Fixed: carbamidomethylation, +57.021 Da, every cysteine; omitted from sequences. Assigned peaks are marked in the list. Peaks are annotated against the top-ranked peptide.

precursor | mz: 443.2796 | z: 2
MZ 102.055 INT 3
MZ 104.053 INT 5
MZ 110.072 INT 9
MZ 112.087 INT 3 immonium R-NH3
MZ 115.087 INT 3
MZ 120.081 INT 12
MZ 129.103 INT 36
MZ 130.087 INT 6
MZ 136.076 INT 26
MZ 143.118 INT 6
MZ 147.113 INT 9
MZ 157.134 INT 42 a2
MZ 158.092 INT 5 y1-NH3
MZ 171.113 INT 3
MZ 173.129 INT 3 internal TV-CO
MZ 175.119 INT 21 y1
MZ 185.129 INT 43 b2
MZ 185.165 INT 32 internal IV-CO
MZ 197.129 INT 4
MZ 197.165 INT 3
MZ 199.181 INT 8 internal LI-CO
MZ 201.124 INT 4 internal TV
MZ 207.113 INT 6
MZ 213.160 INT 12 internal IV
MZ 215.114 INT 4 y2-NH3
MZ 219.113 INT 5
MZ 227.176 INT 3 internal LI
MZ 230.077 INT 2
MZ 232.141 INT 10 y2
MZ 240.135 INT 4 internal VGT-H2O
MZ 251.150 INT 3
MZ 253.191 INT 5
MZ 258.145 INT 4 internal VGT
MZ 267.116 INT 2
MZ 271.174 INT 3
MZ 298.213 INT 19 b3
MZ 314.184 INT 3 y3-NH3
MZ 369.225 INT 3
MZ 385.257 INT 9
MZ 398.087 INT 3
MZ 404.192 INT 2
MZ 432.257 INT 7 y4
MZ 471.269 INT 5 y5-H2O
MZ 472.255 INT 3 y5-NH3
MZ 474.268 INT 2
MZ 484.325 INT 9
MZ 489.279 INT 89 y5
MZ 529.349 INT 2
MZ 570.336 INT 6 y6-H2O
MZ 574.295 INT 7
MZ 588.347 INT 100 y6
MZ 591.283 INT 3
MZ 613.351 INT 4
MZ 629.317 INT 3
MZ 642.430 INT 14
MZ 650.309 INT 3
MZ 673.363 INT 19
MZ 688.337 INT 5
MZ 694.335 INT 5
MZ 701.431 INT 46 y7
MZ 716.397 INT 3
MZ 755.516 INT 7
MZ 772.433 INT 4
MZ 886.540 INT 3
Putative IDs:
- ALIVGTVGR	0.99
Modified residues: none
Chemical formula: C39H72N12O11
Theoretical neutral mass: 884.5444 Da
Precursor mass error: +0.3 ppm
Bond coverage: 6 of 8
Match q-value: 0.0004
Protein's organism: Trypanosoma brucei
Order taken from the database: A1-L2, T6-V7

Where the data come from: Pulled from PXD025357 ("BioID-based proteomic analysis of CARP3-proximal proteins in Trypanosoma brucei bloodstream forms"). Origin (species): Trypanosoma brucei. Sample conditions: material: cells; time: bloodstream form. Digested with trypsin. Instrument for these spectra: Q Exactive. These are deconvoluted peaks, so an ion of higher charge, the precursor included, can appear at its 1+ m/z.